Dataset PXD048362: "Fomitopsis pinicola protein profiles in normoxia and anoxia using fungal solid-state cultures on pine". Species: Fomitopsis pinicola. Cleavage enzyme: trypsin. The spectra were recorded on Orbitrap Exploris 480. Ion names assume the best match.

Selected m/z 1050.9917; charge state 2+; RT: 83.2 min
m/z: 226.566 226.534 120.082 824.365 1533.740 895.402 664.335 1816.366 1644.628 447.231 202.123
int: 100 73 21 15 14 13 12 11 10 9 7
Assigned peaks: 664.335 is y6, 824.365 is y7, 895.402 is y8, 447.231 is b4, 120.082 is imm F
Call: LGFEGITC(cam)NTLAC(cam)GPFESK, 0.60